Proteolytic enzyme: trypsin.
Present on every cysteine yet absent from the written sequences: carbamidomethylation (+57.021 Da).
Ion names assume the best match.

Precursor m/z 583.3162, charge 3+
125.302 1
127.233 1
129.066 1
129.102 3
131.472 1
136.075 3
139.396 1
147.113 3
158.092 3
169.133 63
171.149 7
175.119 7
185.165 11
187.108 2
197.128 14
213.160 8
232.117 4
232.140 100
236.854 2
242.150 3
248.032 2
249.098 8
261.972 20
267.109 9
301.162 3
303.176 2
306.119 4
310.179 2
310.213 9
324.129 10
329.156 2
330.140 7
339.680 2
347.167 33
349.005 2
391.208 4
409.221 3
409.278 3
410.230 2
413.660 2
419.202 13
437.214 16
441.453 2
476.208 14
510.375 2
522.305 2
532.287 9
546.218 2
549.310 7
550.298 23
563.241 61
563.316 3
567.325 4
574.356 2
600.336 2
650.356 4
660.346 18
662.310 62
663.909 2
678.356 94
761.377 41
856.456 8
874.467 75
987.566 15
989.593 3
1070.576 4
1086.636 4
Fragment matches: 175.119 is y(1), 232.140 is y(2), 347.167 is y(3), 476.208 is y(4), 563.241 is y(5), 662.310 is y(6), 761.377 is y(7), 1070.576 is y(10), 267.109 is b(2), 324.129 is b(3), 437.214 is b(4), 550.298 is b(5), 678.356 is b(6), 339.680 is b(6)^2+, 987.566 is b(9), 1086.636 is b(10), 158.092 is y(1)-NH3, 329.156 is y(3)-H2O, 330.140 is y(3)-NH3, 546.218 is y(5)-NH3, 249.098 is b(2)-H2O, 306.119 is b(3)-H2O, 419.202 is b(4)-H2O, 532.287 is b(5)-H2O, 660.346 is b(6)-H2O, 409.221 is a(4), 522.305 is a(5), 650.356 is a(6), 874.467 is parent^2+, 169.133 is PV-CO internal, 185.165 is VL-CO internal, 187.108 is VS internal, 197.128 is PV internal, 213.160 is VL internal, 242.150 is LQ internal, 310.213 is PVL internal, 409.278 is PVLV internal
Possible peptides:
  EHGLLQPVLVVSEN[Deamidated]GR: 99%
Molecular formula: C76H126N22O25
Monoisotopic mass: 1746.9264 Da
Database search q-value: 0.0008
Source protein: Probable chromosome-partitioning protein ParB (parB, O25758)
Location: 66-81
Species: Helicobacter pylori
Precursor neutral mass: 1746.927 Da
Stretches of unproven order: E1-H2, P7-L9